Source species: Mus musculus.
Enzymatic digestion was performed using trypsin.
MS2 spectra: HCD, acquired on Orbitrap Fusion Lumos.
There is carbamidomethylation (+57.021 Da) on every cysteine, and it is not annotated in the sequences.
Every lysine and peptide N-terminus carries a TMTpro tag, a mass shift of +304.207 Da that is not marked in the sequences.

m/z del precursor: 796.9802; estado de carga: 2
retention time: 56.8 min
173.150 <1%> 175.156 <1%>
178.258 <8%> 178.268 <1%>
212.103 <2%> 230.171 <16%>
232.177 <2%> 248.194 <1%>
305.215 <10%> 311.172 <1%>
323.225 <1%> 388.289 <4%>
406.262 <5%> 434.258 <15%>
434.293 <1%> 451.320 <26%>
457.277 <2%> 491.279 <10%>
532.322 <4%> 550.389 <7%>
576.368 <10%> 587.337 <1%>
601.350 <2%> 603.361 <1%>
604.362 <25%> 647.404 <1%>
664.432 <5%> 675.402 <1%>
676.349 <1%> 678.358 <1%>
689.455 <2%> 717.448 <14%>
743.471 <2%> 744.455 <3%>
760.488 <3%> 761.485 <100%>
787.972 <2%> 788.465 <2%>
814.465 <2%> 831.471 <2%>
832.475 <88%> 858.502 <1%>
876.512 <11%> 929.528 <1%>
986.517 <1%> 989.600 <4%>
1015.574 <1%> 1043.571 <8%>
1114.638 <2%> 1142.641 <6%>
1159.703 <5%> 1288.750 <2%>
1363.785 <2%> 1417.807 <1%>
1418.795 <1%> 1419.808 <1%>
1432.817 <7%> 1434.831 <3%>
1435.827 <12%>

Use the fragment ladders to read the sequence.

Converting the precursor at m/z 796.9802 (2+) to neutral mass gives 1591.946 Da.

y ladder as read from the C-terminus, with water plus a proton (19.018) as the base:
y1 451.320: +432.302 = K(+304.21)
y2 550.389: +99.069 = V
y3 664.432: +114.043 = N
y4 761.485: +97.053 = P
y5 876.512: +115.027 = D
y6 989.600: +113.088 = L/I
y8 1159.703: +170.103 = a gap (could be A + V, or G + L/I, in either order)
Last y ion to MH+: 433.25 = E with the terminal +304.21

b series, N-terminal end first, starting from the mass of a proton (1.007):
b1 434.258: +433.251 = E with the terminal +304.21
b2 491.279: +57.021 = G
b3 604.362: +113.083 = L/I
b4 717.448: +113.086 = L/I
b5 832.475: +115.027 = D
b6 929.528: +97.053 = P
b7 1043.571: +114.043 = N
b8 1142.641: +99.070 = V
Last b -> MH+ - H2O (whole peptide): 432.30 = K(+304.21)

matched_peptide = EGLLDPNVK; calculated_mass = 1591.943 Da. These steps cannot tell L from I.

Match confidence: 0.99
Peak annotations: [(451.320, "y1 +K"), (550.389, "y2 +V"), (664.432, "y3 +N"), (761.485, "y4 +P"), (876.512, "y5 +D"), (989.600, "y6 +L"), (1159.703, "y8 +GL"), (434.258, "b1 +E"), (491.279, "b2 +G"), (604.362, "b3 +L"), (717.448, "b4 +L"), (832.475, "b5 +D"), (929.528, "b6 +P"), (1043.571, "b7 +N"), (1142.641, "b8 +V"), (434.293, "y1-NH3"), (647.404, "y3-NH3"), (743.471, "y4-H2O"), (744.455, "y4-NH3"), (858.502, "y5-H2O"), (814.465, "b5-H2O"), (406.262, "a1"), (576.368, "a3"), (689.455, "a4"), (1015.574, "a7"), (1114.638, "a8"), (787.972, "parent-H2O^2"), (788.465, "parent-NH3^2"), (212.103, "int(PN)"), (311.172, "int(PNV)"), (305.215, "intact tag")]